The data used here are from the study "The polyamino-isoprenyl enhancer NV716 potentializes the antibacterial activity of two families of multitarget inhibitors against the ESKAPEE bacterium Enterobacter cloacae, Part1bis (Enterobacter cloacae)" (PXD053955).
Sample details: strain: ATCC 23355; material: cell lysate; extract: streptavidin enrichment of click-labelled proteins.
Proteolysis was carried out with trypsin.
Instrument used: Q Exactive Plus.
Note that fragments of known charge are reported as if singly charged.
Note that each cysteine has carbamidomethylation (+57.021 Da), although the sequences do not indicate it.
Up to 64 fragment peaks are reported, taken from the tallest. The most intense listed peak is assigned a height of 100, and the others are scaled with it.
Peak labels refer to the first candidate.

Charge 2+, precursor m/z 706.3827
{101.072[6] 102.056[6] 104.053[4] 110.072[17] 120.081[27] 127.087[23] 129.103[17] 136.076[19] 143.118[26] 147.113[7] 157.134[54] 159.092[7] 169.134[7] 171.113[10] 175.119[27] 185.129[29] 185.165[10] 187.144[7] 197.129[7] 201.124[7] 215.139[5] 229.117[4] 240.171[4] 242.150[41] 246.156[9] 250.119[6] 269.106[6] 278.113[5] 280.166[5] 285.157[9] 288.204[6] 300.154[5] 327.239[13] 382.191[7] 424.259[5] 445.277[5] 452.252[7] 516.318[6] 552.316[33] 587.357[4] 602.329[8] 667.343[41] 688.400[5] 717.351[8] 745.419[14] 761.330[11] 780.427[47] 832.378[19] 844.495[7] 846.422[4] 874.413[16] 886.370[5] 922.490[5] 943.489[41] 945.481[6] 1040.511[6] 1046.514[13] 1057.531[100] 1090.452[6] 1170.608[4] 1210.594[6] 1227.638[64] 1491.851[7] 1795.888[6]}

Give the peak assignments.
imm Y 136.076
internal-IG-CO 143.118
a2 157.134
internal-IG 171.113
y1 175.119
b2 185.129
internal-ID-CO 201.124
internal-ID 229.117
b3 242.150
internal-NY-CO 250.119
internal-NY 278.113
internal-GIN 285.157
y2 288.204
b5-NH3 452.252
y4 552.316
y5 667.343
b7 745.419
y6 780.427
y7 943.489
y8-NH3 1040.511
y8 1057.531
y9 1170.608
y10 1227.638

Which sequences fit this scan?
1. AIGINYIDTYIR: 99%

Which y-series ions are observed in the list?
y1, y2, y4, y5, y6, y7, y8, y9 and y10.

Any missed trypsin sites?
Missed cleavages: none.

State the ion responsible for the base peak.
The peak at m/z 1057.531 comes from y8, that is, the last 8 residues (NYIDTYIR), charge 1+.